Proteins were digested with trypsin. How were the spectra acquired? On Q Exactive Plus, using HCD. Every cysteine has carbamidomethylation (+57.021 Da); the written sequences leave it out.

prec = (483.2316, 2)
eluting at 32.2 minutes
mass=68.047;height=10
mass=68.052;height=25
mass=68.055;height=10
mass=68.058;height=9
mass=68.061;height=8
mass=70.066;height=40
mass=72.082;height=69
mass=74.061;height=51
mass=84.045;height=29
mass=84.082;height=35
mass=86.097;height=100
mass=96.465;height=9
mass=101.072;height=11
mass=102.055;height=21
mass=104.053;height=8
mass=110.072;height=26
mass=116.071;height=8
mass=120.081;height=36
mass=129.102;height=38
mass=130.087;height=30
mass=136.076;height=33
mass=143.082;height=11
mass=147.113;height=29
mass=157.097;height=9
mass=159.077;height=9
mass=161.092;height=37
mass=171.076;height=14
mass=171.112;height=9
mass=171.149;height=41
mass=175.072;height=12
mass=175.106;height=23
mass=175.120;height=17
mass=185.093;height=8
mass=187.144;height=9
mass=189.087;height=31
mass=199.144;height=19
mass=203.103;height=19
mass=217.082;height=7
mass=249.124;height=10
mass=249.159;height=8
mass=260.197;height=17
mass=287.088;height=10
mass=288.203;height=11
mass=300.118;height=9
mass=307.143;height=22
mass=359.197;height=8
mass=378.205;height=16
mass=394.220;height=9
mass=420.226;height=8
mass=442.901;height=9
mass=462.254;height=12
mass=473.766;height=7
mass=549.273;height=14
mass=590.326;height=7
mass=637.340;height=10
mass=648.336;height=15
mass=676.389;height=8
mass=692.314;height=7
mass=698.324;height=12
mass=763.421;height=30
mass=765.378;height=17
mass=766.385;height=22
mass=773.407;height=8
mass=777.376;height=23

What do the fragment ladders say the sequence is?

Converting the precursor at m/z 483.2316 (2+) to neutral mass gives 964.449 Da.

y ions: C-terminus first, starting mass water plus a proton (19.018):
y1 147.113: +128.095 = K
y2 307.143: +160.030 = C(+57.02)
y3 420.226: +113.083 = L/I
y4 549.273: +129.047 = E
y5 648.336: +99.063 = V
y6 777.376: +129.040 = E
Spacing between the final y ion and MH+: 188.08 = a gap consistent with G + M, or S + T

Together the steps give [188.08]EVELCK, with each open stretch written as its mass. Mass does not tell L from I, so L stands for either.

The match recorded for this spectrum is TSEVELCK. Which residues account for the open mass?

The gap of 188.08 is TS, calculated 188.080.
Calculated mass 964.454 Da; observed 964.449 Da.

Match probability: 90%
Fragment annotation: y1 (147.11), y2 (307.14), y3 (420.23), y4 (549.27), y5 (648.34), y6 (777.38), b2 (189.09), y1-H2O (129.10), y1-NH3 (130.09), b2-H2O (171.08), b3-H2O (300.12), a1 (74.06), a2 (161.09), imm. V (72.08), imm. E-H2O (84.05), imm. K-NH3 (84.08), imm. L/I (86.10), imm. E (102.06)